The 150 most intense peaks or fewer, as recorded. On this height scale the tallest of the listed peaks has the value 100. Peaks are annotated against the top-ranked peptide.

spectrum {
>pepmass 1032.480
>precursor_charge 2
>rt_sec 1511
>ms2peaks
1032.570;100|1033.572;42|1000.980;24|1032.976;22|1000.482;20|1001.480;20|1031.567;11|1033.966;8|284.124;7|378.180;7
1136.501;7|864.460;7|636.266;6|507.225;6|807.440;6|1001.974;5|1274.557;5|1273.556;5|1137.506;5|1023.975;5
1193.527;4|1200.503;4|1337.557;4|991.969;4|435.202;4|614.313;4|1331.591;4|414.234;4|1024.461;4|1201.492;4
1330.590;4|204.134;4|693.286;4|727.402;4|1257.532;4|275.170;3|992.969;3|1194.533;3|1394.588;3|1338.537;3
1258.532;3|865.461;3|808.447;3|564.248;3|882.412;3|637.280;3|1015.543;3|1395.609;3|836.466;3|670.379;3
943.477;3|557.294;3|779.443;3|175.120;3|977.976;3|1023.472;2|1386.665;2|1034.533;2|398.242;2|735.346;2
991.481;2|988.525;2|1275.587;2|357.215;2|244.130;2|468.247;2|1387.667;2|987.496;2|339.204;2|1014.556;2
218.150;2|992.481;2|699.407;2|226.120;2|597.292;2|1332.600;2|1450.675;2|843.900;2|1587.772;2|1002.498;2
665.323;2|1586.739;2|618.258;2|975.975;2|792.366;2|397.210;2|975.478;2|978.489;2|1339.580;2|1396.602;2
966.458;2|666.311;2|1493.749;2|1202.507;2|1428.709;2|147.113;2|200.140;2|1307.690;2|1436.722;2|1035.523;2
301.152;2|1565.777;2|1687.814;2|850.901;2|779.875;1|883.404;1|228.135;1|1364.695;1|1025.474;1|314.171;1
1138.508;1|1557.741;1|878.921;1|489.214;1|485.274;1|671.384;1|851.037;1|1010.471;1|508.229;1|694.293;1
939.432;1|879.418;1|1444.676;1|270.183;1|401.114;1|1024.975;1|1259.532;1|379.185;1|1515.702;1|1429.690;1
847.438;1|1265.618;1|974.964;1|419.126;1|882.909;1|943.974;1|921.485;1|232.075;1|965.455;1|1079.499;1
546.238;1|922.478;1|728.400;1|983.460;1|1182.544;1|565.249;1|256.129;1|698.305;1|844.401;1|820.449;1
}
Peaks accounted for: [(147.113, "y_1 +K"), (218.150, "y_2 +A"), (378.180, "y_3 +C[Carbamidomethyl]"), (507.225, "y_4 +E"), (636.266, "y_5 +E"), (735.346, "y_6 +V"), (882.412, "y_7 +F"), (1200.503, "y_10 +GNM[Oxidation]"), (1337.557, "y_11 +H"), (301.152, "b_2 +[Carbamidomethyl]-DK"), (414.234, "b_3 +L"), (485.274, "b_4 +A"), (614.313, "b_5 +E"), (727.402, "b_6 +L"), (864.460, "b_7 +H"), (921.485, "b_8 +G"), (1035.523, "b_9 +N"), (1182.544, "b_10 +M[Oxidation]"), (665.323, "b_11^2+ +F"), (1428.709, "b_12 +V"), (1557.741, "b_13 +E"), (843.900, "b_14^2+ +E"), (200.140, "y_2-H2O"), (489.214, "y_4-H2O"), (618.258, "y_5-H2O"), (1136.501, "y_10-CH4SO"), (1515.702, "y_13-CH4SO"), (1586.739, "y_14-CH4SO"), (284.124, "b_2-NH3"), (397.210, "b_3-NH3"), (468.247, "b_4-NH3"), (597.292, "b_5-NH3"), (847.438, "b_7-NH3"), (1364.695, "b_12-CH4SO"), (1493.749, "b_13-CH4SO"), (699.407, "a_6"), (836.466, "a_7"), (1000.482, "precursor-CH4SO^2+"), (1023.472, "precursor-H2O^2+"), (1023.975, "precursor-NH3^2+"), (314.171, "int LAE"), (401.114, "int EEC[Carbamidomethyl]-H2O"), (419.126, "int EEC[Carbamidomethyl]"), (379.185, "y_3 13C"), (508.229, "y_4 13C"), (728.400, "b_6 13C"), (844.401, "b_14^2+ 13C"), (865.461, "b_7 13C"), (1000.980, "precursor-CH4SO^2+ 13C"), (1001.480, "precursor-CH4SO^2+ 13C2"), (1001.974, "precursor-CH4SO^2+ 13C3"), (1137.506, "y_10-CH4SO 13C"), (1138.508, "y_10-CH4SO 13C2")]
Rank 1: [Carbamidomethyl]-DKLAELHGNM[Oxidation]FVEEC[Carbamidomethyl]AK
Posterior probability: 45%
Competing matches: DKLAELH[Carbamidomethyl]GNM[Oxidation]FVEEC[Carbamidomethyl]AK (5%); DK[Carbamidomethyl]LAELHGNM[Oxidation]FVEEC[Carbamidomethyl]AK (5%); something else (45%)
The doubt is over which residue is modified.
Neutral mass: 2062.945 Da

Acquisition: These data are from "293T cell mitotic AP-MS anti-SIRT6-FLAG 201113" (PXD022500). Organism: Homo sapiens. The study asks how SIRT6 and the anaphase-promoting complex (APC/C) regulate each other during mitosis. HEK293T cells stably expressing FLAG-tagged SIRT6 or an empty vector were arrested in mitosis with paclitaxel, and anti-FLAG immunoprecipitates were analysed by affinity purification mass spectrometry to find SIRT6 interaction partners. The sample: strain: HEK293T; material: cells; treatment: paclitaxel (mitotic arrest); time: mitosis; medium: DMEM with 10% fetal bovine serum; extract: anti-FLAG immunoprecipitation, in-gel digest. Proteolysis: trypsin. Instrument: Q Exactive HF, HCD.